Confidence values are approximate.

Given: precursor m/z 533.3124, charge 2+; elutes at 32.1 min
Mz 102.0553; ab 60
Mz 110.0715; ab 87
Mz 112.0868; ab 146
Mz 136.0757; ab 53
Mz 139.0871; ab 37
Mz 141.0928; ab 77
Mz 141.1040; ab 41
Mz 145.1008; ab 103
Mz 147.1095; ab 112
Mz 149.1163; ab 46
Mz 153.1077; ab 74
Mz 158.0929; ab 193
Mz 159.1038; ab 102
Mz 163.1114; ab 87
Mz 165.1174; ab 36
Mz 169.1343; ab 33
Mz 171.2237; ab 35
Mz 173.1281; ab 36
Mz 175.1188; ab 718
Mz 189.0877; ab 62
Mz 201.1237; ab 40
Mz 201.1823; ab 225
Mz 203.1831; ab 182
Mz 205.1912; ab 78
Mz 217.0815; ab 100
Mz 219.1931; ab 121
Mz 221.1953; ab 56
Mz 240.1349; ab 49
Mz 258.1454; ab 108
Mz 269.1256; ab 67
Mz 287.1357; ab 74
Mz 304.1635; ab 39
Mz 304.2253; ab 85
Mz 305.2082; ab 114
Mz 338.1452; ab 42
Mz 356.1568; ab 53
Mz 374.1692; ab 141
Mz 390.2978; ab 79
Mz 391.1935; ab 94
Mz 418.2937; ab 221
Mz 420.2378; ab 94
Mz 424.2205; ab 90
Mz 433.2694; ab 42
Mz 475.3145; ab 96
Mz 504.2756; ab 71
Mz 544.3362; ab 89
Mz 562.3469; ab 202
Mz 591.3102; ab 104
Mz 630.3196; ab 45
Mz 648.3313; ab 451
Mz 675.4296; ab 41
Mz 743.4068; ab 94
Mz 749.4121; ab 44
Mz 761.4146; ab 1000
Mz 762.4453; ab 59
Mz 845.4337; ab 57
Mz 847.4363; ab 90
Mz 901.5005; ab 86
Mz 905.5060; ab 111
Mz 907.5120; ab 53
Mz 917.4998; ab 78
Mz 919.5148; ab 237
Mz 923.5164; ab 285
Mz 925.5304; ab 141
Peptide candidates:
1. [+304.2054]-LGSLSER (confidence 99%)
Mods: an iTRAQ 8-plex tag on the N-terminus | Formula: C38[13C]7H80N13[15N]O15 | Mass error: -2.8 ppm | Matched intensity: 39% | Backbone bonds with an ion: 6 of 6 | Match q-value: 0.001 | Measured neutral mass: 1064.610 Da
Fragment ions:
102.0553	imm. E
112.0868	imm. R-NH3
158.0929	y1-NH3
175.1188	y1
240.1349	int GSL-H2O
258.1454	int GSL
287.1357	y2-NH3
304.1635	y2
374.1692	y3-NH3
390.2978	a1
391.1935	y3
418.2937	b1
475.3145	b2
504.2756	y4
544.3362	b3-H2O
562.3469	b3
591.3102	y5
630.3196	y6-H2O
648.3313	y6
675.4296	b4

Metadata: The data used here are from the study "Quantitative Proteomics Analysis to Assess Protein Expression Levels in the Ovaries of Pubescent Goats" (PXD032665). Organism of origin: Capra hircus. Conditions of this sample: strain: Anhui white goat; material: ovary; itraq mix: prepubertal and pubertal ovaries. Protein digestion was performed with trypsin. Acquisition instrument: Q Exactive HF.